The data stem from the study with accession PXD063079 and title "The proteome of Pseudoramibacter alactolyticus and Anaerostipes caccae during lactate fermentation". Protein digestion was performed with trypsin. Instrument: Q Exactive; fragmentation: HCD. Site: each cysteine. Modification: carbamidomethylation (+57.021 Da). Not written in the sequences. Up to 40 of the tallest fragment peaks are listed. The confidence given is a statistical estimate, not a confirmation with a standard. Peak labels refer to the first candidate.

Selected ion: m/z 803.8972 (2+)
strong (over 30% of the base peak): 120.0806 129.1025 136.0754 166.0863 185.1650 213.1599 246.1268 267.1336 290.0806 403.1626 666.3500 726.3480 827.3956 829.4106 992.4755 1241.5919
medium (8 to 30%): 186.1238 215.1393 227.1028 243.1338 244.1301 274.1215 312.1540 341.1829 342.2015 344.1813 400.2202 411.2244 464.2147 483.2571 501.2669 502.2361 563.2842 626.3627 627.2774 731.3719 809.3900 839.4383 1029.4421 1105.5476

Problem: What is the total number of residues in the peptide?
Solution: Length: 13 residues.

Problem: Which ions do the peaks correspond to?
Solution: y1 = 166.0863, y2 = 267.1336, y6 = 666.3500, y7 = 829.4106, y8 = 992.4755, y9 = 1105.5476, b2 = 213.1599, b3 = 342.2015, b4 = 502.2361, b10 = 1241.5919, a2 = 185.1650, internal-GK = 186.1238, internal-LE-CO = 215.1393, internal-LE = 243.1338, internal-KD = 244.1301, internal-CI-CO = 246.1268, internal-CI = 274.1215, internal-EC = 290.0806, internal-GKDV = 400.2202, internal-LEC = 403.1626, internal-YGKD = 464.2147, Imm-F = 120.0806, Imm-Y = 136.0754

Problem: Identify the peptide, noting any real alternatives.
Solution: VLECIYYGKDVTF
Chance of being right: 99%

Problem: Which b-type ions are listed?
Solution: b2, b3, b4 and b10.